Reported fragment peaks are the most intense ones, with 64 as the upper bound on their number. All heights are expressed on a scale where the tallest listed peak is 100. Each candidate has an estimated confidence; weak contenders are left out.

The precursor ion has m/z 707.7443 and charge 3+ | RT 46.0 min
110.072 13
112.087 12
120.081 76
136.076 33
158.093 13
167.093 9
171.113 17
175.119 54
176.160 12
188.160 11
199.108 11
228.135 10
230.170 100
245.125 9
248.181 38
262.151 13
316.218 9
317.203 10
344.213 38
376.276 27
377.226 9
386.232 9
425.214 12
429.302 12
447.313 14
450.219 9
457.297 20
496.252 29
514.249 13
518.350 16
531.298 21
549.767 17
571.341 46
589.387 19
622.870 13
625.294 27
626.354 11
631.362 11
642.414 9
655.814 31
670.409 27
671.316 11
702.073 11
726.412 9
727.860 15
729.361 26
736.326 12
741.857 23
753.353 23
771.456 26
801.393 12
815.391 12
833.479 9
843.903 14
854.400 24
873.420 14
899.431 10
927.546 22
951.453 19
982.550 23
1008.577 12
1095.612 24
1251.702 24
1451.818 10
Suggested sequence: [TMT6plex]-NINVTVGVSGTGGGFK[TMT6plex]R
Chance of being right: 99%
PTMs: a TMT 6/10/11-plex tag on the N-terminus and a TMT 6/10/11-plex tag on K16
Calculated monoisotopic mass: 2120.2108 Da
Error: +0.1 ppm
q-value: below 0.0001
Observed mass: 2120.211 Da
Residues the ladder does not order: G10-K16
Peak identities:
175.119 y1
1008.577 y8
1095.612 y9
1251.702 y11
626.354 y11^2
1451.818 y13
726.412 y13^2
344.213 b1
457.297 b2
571.341 b3
670.409 b4
771.456 b5
927.546 b7
158.093 y1-NH3
833.479 y6-NH3
316.218 a1
429.302 a2
642.414 a4
702.073 precursor-NH3^3
112.087 immonium R-NH3
120.081 immonium F
230.170 tag ion

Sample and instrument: The sample comes from Synechococcus elongatus PCC 7942 = FACHB-805. Sample conditions: strain: PCC 7942. Digested with trypsin. Mass spectrometer used: Q Exactive HF.